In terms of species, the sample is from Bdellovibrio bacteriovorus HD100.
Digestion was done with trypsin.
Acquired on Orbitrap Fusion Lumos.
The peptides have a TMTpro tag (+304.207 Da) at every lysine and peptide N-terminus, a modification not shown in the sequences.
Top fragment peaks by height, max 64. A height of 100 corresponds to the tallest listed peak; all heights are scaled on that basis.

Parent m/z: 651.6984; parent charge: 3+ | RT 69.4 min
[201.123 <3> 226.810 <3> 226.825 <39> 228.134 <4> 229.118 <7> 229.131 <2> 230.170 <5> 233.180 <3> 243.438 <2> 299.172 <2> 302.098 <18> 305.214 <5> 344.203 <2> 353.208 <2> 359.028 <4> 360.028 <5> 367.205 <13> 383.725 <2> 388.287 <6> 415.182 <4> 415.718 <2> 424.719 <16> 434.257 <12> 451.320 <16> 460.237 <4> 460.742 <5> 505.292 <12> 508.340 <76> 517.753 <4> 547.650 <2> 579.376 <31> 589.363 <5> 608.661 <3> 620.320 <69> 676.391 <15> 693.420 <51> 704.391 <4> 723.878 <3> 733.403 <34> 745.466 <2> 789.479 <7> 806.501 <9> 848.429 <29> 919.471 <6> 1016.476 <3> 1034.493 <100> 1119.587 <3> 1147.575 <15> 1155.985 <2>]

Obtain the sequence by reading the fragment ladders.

Precursor m/z = 651.6984, charge = 3+, neutral mass = 1952.073 Da.

Take water plus a proton (19.018) as the start and read the y series from the C-terminus:
y1 451.320: +432.302 = K(+304.21)
y2 508.340: +57.020 = G
y3 579.376: +71.036 = A
y4 693.420: +114.044 = N
y5 806.501: +113.081 = L/I
MH+ - last y ion: 1146.58 = a gap, left open

b series, N-terminal end first, starting from the mass of a proton (1.007):
b1 434.257: +433.250 = E with the terminal +304.21
b2 505.292: +71.035 = A
b3 620.320: +115.028 = D
b4 733.403: +113.083 = L/I
b5 848.429: +115.026 = D
b6 919.471: +71.042 = A
b7 1034.493: +115.022 = D
b8 1147.575: +113.082 = L/I

It matches EADIDADLINAGK, which is 1952.071 Da by calculation. Note that the steps do not separate L from I.

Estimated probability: 99%
Marked peaks: 201.123 [internal DI-CO]; 228.134 [internal IN]; 229.118 [internal DI]; 299.172 [internal INA]; 302.098 [internal DAD]; 305.214 [intact tag]; 415.182 [internal ADID]; 434.257 [b1]; 451.320 [y1]; 505.292 [b2]; 508.340 [y2]; 579.376 [y3]; 620.320 [b3]; 676.391 [y4-NH3]; 693.420 [y4]; 733.403 [b4]; 789.479 [y5-NH3]; 806.501 [y5]; 848.429 [b5]; 919.471 [b6]; 1016.476 [b7-H2O]; 1034.493 [b7]; 1119.587 [a8]; 1147.575 [b8]